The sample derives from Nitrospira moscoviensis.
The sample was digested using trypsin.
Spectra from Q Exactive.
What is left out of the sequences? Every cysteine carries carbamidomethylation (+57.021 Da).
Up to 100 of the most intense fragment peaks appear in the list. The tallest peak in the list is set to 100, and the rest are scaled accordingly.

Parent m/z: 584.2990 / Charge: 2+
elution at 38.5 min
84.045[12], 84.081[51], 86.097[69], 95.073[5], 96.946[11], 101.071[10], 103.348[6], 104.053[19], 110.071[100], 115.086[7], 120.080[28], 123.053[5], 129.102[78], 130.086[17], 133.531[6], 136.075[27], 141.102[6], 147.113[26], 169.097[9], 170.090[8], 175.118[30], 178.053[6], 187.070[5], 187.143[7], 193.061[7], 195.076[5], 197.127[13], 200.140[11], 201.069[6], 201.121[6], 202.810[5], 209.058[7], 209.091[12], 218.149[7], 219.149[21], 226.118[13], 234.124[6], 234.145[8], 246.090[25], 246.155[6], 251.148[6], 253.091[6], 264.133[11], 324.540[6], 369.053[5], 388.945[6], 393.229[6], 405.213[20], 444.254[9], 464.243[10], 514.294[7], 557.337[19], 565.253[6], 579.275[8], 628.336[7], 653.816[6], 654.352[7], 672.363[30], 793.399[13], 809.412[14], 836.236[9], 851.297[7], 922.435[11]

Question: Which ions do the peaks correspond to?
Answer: 86.10 is L/I immonium, 104.05 is M immonium, 110.07 is H immonium, 175.12 is y1, 246.09 is b2, 246.16 is y2, 405.21 is y7^2, 444.25 is y4, 557.34 is y5, 654.35 is y6-H2O, 672.36 is y6, 809.41 is y7, 922.44 is b8

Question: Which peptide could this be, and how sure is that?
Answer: MNLHDLTPAR
Posterior probability: 99%

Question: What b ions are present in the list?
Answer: b2 and b8.

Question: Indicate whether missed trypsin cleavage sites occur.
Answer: No missed cleavages.

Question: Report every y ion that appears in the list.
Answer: y1, y2, y4, y5, y6 and y7.

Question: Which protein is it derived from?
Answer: Large ribosomal subunit protein uL15 (rplO, A0A0K2G9M5), residues 1 to 10.